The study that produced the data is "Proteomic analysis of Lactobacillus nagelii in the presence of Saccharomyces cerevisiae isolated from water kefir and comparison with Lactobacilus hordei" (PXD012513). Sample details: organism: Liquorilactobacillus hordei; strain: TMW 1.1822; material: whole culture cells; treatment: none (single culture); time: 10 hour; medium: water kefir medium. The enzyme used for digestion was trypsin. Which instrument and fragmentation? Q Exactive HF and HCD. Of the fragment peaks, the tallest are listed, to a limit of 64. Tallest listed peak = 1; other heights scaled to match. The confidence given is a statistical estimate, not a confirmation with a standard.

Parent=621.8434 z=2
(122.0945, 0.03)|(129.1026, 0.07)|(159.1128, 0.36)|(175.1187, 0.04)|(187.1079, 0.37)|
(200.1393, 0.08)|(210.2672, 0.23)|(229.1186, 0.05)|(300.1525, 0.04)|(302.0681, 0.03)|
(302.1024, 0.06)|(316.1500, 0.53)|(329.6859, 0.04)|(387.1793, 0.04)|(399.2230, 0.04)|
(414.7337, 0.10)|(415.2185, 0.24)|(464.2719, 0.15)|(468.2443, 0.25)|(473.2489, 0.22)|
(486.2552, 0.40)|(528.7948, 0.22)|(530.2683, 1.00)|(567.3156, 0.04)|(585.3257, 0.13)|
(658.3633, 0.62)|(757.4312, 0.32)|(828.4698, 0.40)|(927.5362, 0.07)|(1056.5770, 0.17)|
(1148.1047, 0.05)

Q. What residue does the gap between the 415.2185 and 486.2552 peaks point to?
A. The gap amounts to 71.0367; the matching residue is alanine (A) at residue mass 71.0371.

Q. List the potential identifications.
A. SVEVAVKGPGSGR
Match probability: 99%

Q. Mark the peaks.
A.
| m/z | ion |
|---|---|
| 530.2683 | y6 |
| 658.3633 | y7 |
| 316.1500 | b3 |
| 828.4698 | y9 |
| 486.2552 | b5 |
| 187.1079 | b2 |
| 159.1128 | a2 |
| 757.4312 | y8 |
| 468.2443 | b5-H2O |
| 415.2185 | b4 |
| 528.7948 | y11++ |
| 473.2489 | y5 |
| 1056.5770 | y11 |
| 464.2719 | y10++ |
| 585.3257 | b6 |
| 414.7337 | y9++ |
| 927.5362 | y10 |
| 229.1186 | internal-VE |
| 567.3156 | b6-H2O |
| 329.6859 | y7++ |
| 175.1187 | y1 |
| 300.1525 | internal-EVA |
| 399.2230 | internal-VEVA |

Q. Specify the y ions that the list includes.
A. y1, y5, y6, y7, y8, y9, y10 and y11.

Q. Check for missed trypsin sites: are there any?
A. 1, after K7.